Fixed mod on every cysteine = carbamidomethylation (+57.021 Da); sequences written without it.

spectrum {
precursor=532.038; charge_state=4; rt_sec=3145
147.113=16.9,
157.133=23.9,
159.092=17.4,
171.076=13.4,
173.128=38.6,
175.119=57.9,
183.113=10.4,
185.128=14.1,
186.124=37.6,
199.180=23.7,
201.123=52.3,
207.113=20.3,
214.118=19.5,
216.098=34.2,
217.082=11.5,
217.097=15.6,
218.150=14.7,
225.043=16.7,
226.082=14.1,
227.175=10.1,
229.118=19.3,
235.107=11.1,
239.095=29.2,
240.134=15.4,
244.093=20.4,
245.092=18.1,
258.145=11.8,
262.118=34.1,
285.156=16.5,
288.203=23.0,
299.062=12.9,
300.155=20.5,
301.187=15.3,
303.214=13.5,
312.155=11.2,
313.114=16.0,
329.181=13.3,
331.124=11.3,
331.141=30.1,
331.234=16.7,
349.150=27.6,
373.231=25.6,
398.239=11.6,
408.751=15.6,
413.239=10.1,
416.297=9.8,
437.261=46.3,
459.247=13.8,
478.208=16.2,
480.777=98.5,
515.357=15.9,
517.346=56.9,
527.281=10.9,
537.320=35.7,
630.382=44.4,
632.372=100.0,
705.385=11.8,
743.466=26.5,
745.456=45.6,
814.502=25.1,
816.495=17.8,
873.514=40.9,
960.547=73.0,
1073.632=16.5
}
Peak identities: 175.119 -> y1, 303.214 -> y2, 416.297 -> y3, 517.346 -> y4, 632.372 -> y5, 745.456 -> y6, 373.231 -> y6²⁺, 816.495 -> y7, 408.751 -> y7²⁺, 873.514 -> y8, 437.261 -> y8²⁺, 960.547 -> y9, 480.777 -> y9²⁺, 1073.632 -> y10, 537.320 -> y10²⁺, 262.118 -> b2, 349.150 -> b3, 245.092 -> b2-NH3, 331.141 -> b3-H2O, 478.208 -> b4-H2O, 157.133 -> int(AI-CO), 173.128 -> int(SL-CO), 183.113 -> int(SL-H2O), 185.128 -> int(AI), 199.180 -> int(LL-CO), 201.123 -> int(SL), 207.113 -> int(SF-CO), 216.098 -> int(SGA), 217.082 -> int(ES), 217.097 -> int(SF-H2O), 226.082 -> int(NE-H2O), 227.175 -> int(LL), 229.118 -> int(ID), 235.107 -> int(SF), 240.134 -> int(LSG-H2O), 244.093 -> int(NE), 258.145 -> int(LSG), 300.155 -> int(AID), 313.114 -> int(NES-H2O), 329.181 -> int(LSGA), 331.124 -> int(NES)
Putative peptide: FNSFINESLLSGAIDTLKR, firm, 99%
Modified residues: none; Monoisotopic mass: 2124.1215 Da; Matched intensity: 73%; Bond coverage: 12 of 18; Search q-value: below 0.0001; Protein match: 6,7-dimethyl-8-ribityllumazine synthase (ribH, B6EI99); Position in protein: 22-40; Observed mass: 2124.123 Da; Order not fixed by the main ion series: F1-N2, F4-L9

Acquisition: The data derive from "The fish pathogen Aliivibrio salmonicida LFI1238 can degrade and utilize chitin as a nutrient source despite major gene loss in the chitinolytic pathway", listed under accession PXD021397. The biological source of the sample is Aliivibrio salmonicida LFI1238. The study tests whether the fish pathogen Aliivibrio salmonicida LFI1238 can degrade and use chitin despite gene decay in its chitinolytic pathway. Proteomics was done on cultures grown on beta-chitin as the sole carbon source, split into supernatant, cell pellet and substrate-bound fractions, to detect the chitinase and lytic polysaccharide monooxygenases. Sample conditions: strain: LFI1238; medium: minimal medium with 1% beta-chitin as sole carbon source; time: mid-exponential phase. Digestion enzyme: trypsin. How were the spectra acquired? On Q Exactive, using HCD.